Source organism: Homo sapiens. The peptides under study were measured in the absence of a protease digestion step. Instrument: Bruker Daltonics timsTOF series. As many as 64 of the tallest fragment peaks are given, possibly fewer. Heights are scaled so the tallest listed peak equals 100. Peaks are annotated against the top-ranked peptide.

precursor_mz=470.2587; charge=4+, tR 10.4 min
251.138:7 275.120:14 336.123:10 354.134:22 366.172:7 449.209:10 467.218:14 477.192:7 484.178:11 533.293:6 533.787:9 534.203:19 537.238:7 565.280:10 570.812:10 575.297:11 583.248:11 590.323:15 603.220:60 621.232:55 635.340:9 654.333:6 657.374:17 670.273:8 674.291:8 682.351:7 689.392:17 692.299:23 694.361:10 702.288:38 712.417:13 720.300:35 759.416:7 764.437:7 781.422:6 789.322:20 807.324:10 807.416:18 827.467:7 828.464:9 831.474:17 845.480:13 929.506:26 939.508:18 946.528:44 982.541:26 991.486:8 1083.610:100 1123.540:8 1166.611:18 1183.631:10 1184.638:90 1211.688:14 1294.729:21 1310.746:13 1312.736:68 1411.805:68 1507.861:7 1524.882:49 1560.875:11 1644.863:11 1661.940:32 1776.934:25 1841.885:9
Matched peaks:
y9 1083.610
y10 1184.638
y11 1312.736
y12 1411.805
y13 1524.882
y8 946.528
y14 1661.940
y8-NH3 929.506
y15 1776.934
b3 354.134
y11-H2O 1294.729
y10-H2O 1166.611
precursor^2+ 939.508
y6 689.392
y14^2+ 831.474
y5 590.323
b4 467.218
y7 845.480
y14-NH3 1644.863
b6 694.361
b3-H2O 336.123
b4-H2O 449.209
y9-NH3^2+ 533.787
y7-NH3 828.464
y7-H2O 827.467
internal DHL 366.172
y13-NH3 1507.861
y9-H2O^2+ 533.293
Call: TDHLVKTHTRVSVQRT (99%)
Mods: none
Formula: C79H136N28O25
Precursor mass error: -9.3 ppm
Matched intensity: 57%
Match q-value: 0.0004
Organism: Homo sapiens
Order taken from the database: S12-T16
Likely interfering peptide: HHSDGSVSL (2+, m/z 469.72): b2 275.120, b5 534.203, b6 621.232, b7 720.300, b8 807.324